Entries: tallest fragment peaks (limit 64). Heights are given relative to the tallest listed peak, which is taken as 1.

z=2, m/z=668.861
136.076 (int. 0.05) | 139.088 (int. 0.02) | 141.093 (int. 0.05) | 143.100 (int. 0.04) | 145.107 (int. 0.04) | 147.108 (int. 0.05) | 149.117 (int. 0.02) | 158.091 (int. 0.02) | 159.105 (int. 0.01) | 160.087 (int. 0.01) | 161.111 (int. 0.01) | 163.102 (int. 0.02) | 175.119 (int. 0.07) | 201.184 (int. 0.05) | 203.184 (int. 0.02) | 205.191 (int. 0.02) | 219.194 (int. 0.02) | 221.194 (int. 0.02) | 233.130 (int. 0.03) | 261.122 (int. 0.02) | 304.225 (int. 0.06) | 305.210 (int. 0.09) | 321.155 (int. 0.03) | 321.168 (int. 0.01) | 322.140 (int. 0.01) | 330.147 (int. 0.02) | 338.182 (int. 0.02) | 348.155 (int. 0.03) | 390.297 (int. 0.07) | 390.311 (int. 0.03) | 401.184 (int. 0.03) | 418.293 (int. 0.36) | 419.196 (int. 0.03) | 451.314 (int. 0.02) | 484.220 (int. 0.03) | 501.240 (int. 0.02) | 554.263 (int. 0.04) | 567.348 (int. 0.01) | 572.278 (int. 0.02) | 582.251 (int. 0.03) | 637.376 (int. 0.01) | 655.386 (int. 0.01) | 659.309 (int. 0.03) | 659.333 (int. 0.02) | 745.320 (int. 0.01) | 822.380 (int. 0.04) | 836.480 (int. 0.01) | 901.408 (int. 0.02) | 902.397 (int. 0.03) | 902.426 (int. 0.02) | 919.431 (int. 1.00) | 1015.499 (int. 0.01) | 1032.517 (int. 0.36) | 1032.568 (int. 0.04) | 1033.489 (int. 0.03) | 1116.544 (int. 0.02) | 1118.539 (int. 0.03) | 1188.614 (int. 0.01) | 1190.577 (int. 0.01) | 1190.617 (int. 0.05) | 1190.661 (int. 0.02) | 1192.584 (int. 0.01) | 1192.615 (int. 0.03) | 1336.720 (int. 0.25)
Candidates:
1) (+304.21)-LPYSAYYR, 0.99
PTMs: an iTRAQ 8-plex tag on the N-terminus
Molecular formula: C57[13C]7H93N14[15N]O16
Share of listed intensity explained: 64%
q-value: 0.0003
Organism: Thermococcus eurythermalis
Neutral mass: 1335.707 Da
Identified fragments: imm. Y 136.08, y1-NH3+ 158.09, y1+ 175.12, PY-CO internal 233.13, PY internal 261.12, cleaved tag 305.21, y2-NH3+ 321.16, YSA internal 322.14, PYS-H2O internal 330.15, y2+ 338.18, PYS internal 348.16, a1+ 390.30, b1+ 418.29, y3-NH3+ 484.22, y3+ 501.24, y4+ 572.28, PYSAY internal 582.25, y5+ 659.31, PYSAYY internal 745.32, y6+ 822.38, b5+ 836.48, y7-H2O+ 901.41, y7-NH3+ 902.40, y7+ 919.43, prec+ 1336.72

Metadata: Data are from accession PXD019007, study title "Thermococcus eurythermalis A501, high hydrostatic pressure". Sample organism: Thermococcus eurythermalis. The sample: strain: A501; material: cells; medium: Thermococcales rich medium; genome: CP008887-CP008888. The enzyme used for digestion was trypsin. The experiment used TripleTOF 5600 as its mass spectrometer.